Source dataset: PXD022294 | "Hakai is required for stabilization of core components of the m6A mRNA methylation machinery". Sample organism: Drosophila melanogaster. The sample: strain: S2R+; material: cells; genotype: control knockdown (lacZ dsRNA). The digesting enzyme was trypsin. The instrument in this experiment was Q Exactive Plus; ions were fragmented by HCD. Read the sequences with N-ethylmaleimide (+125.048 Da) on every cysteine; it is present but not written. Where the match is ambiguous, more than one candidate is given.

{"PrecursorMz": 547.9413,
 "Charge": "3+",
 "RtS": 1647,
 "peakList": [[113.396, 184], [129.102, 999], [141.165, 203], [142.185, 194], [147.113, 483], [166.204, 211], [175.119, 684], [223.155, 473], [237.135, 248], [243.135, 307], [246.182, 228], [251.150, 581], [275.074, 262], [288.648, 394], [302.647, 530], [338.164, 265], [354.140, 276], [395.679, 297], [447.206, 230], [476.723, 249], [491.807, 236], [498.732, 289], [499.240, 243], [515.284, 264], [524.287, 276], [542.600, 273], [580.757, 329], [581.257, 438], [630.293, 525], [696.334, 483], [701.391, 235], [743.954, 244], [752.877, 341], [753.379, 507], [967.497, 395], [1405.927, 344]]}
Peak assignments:
y1-H2O: 129.102
b2: 251.150
b5^2: 302.647
b11^2: 630.293
y13^2 isotope: 753.379
y1: 147.113
y12^2: 696.334
a2: 223.155
b10^2 isotope: 581.257
y8: 967.497
y13^2: 752.877
b10^2: 580.757
b7^2: 395.679
internal SEH: 354.140
b6^2: 338.164
y2: 246.182
Match: HLSEHADQNQVHVK (prob. 99%)
Modifications: none
Elemental formula: C69H108N24O23
Calculated monoisotopic mass: 1640.8019 Da
Error: +0.1 ppm
Intensity explained: 56%
Backbone bonds with an ion: 9 of 13
Protein match: LDL receptor protein 1, isoform F (LRP1, A0A0B4KFD1)